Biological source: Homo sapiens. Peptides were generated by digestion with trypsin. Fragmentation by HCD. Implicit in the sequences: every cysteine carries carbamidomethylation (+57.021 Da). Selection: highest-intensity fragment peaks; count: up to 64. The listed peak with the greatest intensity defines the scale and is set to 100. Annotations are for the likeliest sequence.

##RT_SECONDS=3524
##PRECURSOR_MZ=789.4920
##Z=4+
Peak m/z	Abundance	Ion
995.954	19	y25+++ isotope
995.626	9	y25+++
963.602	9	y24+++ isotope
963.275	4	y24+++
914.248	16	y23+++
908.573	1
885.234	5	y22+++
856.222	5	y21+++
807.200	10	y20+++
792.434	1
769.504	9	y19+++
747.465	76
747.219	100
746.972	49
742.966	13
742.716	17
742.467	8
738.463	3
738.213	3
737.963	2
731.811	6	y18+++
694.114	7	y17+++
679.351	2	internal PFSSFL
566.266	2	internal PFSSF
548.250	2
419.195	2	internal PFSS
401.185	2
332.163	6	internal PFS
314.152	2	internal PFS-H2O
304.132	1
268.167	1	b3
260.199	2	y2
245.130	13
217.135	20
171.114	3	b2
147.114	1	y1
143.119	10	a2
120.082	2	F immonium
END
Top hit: GLPFSSFLILPFQRITRLKLLVQNILK
Estimated probability: 90%
Other contenders: none close
Chemical formula: C152H252N38O34; Precursor error: +7.3 ppm; Protein match: Ephexin-1 (NGEF, Q8N5V2); Protein positions: 402-428; Species: Homo sapiens; Measured neutral mass: 3153.939 Da; Order taken from the database: G1-L2, P11-I25